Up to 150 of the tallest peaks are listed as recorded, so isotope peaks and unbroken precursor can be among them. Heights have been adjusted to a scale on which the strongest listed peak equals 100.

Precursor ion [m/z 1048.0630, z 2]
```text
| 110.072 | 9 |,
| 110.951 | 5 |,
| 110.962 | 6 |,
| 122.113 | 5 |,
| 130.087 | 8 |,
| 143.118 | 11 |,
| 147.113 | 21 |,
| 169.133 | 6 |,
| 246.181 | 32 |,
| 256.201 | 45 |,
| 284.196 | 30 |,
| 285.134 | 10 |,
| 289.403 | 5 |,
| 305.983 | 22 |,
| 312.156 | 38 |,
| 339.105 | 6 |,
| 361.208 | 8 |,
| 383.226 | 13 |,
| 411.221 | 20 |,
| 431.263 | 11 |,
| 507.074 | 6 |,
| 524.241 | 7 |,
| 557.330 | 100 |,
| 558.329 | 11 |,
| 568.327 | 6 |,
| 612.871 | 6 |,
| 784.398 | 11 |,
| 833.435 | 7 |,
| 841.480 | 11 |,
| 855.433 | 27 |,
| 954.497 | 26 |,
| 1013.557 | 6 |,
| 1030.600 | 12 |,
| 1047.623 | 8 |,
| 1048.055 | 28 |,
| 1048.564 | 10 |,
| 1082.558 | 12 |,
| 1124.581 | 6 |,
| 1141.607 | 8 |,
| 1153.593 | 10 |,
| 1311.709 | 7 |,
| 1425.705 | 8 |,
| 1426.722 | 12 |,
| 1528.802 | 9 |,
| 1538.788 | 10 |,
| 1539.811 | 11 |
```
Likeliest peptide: [+57.0215]-ILFHTDAVQATGNIPVDVK
Confidence: 65%
Could also be: nothing close
Neutral mass: 2094.111 Da
Labelled peaks:
| m/z | ion |
|---|---|
| 147.113 | y1+ |
| 246.181 | y2+ |
| 361.208 | y3+ |
| 557.330 | y5+ |
| 841.480 | y8+ |
| 1013.557 | y10+ |
| 1141.607 | y11+ |
| 1311.709 | y13+ |
| 1426.722 | y14+ |
| 284.196 | b2+ |
| 431.263 | b3+ |
| 568.327 | b4+ |
| 784.398 | b6+ |
| 855.433 | b7+ |
| 954.497 | b8+ |
| 1082.558 | b9+ |
| 1153.593 | b10+ |
| 1425.705 | b13+ |
| 1538.788 | b14+ |
| 130.087 | y1-NH3+ |
| 1124.581 | y11-NH3+ |
| 143.118 | a1+ |
| 256.201 | a2+ |
| 1048.055 | precursor++ |
| 285.134 | internal-FH |
| 312.156 | internal-PVD |
| 411.221 | internal-PVDV |
| 110.072 | imm. H |
| 558.329 | y5+ iso1 |
| 1048.564 | precursor++ iso1 |

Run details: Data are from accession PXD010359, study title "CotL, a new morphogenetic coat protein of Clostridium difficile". The material is from Clostridioides difficile 630. Sample conditions: strain: 630; material: spores; extract: total spore proteins, urea 8 M. The peptides result from digestion with trypsin. Fragment spectra were generated by HCD and measured on Q Exactive HF.